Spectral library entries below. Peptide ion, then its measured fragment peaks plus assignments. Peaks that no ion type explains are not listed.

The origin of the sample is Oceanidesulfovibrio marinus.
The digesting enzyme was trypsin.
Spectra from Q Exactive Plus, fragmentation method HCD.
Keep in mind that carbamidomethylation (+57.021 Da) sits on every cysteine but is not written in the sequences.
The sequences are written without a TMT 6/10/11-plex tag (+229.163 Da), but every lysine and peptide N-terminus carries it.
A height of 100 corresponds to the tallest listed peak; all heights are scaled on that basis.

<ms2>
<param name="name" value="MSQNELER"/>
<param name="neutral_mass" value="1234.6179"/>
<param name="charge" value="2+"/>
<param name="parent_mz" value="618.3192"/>
<masses>102.055 112.087 158.093 175.119 230.171 287.136 333.216 361.211 417.247 609.810 690.340 819.389 875.423 932.475 1061.515</masses>
<heights>7 11 14 100 87 8 5 10 11 7 6 20 9 9 11</heights>
<ann>"immonium E" "immonium R-17" "y1-17" "y1" "cleaved tag" "y2-17" "a1" "b1" "y3" "precursor-17^2" "b4" "b5" "y7" "b6" "b7"</ann>
</ms2>
Conf.: very strong, 98%

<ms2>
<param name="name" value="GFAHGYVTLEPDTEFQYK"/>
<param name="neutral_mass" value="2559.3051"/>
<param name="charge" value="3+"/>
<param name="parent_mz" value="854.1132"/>
<masses>110.071 120.081 136.076 185.092 187.144 213.087 215.139 230.170 231.097 243.134 276.134 296.123 314.134 321.681 344.181 350.192 376.275 431.724 443.176 481.258 505.296 522.776 531.781 539.338 579.319 588.324 590.245 614.361 619.815 620.314 628.821 642.355 643.839 650.371 652.846 667.397 699.377 814.465 834.444 862.440 943.507 961.510 1044.552 1062.555 1159.581 1175.641 1238.622 1256.635 1304.683 1367.670 1385.677</masses>
<heights>6 3 7 3 4 8 6 12 4 3 2 4 7 11 2 48 30 53 8 35 9 100 24 33 13 9 3 3 3 3 10 12 2 4 21 20 8 20 3 9 6 8 12 3 4 3 3 41 13 2 6</heights>
<ann>"immonium H" "immonium F" "immonium Y" "internal PD-28" "internal TL-28" "internal PD" "internal TL" "cleaved tag" "internal TE" "internal LE" "internal FQ" "internal PDT-18" "internal PDT" "b4^2" "internal TLE" "b5^2" "y1" "b6^2" "internal EPDT" "b7^2" "b3" "y6^2" "b8^2" "y2" "b9-18^2" "b9^2" "internal PDTEF" "a4" "y8-18^2" "y8-18^2 isotope" "y8^2" "b4" "b10-18^2" "y3-17" "b10^2" "y3" "b5" "y4" "a6" "b6" "y5" "b7" "y6" "b8" "y7" "b9" "y8-18" "y8" "b10" "y9-18" "y9"</ann>
</ms2>
Conf.: very strong, 99%

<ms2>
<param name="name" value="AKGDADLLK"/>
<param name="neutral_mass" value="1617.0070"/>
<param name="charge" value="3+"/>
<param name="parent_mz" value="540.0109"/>
<masses>230.170 376.275 415.760 489.360 508.793 565.334 602.444 621.876 788.509</masses>
<heights>100 74 83 35 62 15 26 10 21</heights>
<ann>"cleaved tag" "y1" "b4^2" "y2" "b6^2" "b7^2" "y3" "b8^2" "y5"</ann>
</ms2>
Conf.: very strong, 98%

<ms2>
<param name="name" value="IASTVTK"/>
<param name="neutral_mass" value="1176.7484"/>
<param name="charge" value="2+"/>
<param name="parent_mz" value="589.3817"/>
<masses>230.170 315.259 343.254 376.275 414.291 473.327 477.328 501.326 576.391 580.377 602.371 677.440 701.438 764.472 802.487 835.509</masses>
<heights>100 22 42 38 23 4 15 9 9 9 8 8 9 19 5 32</heights>
<ann>"cleaved tag" "a1" "b1" "y1" "b2" "a3" "y2" "b3" "y3" "precursor-18^2" "b4" "y4" "b5" "y5" "b6" "y6"</ann>
</ms2>
Conf.: very strong, 99%

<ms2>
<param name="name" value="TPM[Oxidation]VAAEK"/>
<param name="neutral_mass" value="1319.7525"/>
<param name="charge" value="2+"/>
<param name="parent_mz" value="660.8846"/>
<masses>230.170 303.222 331.218 376.275 463.779 495.777 505.317 576.355 628.884 647.392 651.881 746.462 926.550 990.550</masses>
<heights>22 5 23 6 2 5 2 4 100 4 4 2 11 5</heights>
<ann>"cleaved tag" "a1" "b1" "y1" "y7-64^2" "y7^2" "y2" "y3" "precursor-64^2" "y4" "precursor-18^2" "y5" "y7-64" "y7"</ann>
</ms2>
Conf.: very strong, 99%

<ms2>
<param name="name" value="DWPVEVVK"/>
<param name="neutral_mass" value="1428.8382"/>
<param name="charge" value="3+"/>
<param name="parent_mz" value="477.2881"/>
<masses>102.055 169.133 171.149 197.128 199.144 201.123 211.107 229.118 230.170 238.175 317.202 326.171 345.196 376.275 475.343 503.281 531.276 574.412 628.330 685.444 699.403 703.455 727.397 802.519 828.444 856.440 955.511</masses>
<heights>17 5 7 22 4 8 2 4 16 7 5 4 18 100 85 7 89 34 9 7 7 34 28 2 4 37 4</heights>
<ann>"immonium E" "internal PV-28" "internal VV-28" "internal PV" "internal VV" "internal VE-28" "internal VE-18" "internal VE" "cleaved tag" "y2^2" "a1" "internal PVE" "b1" "y1" "y2" "a2" "b2" "y3" "b3" "y4-18" "a4" "y4" "b4" "y5" "a5" "b5" "b6"</ann>
</ms2>
Conf.: very strong, 99%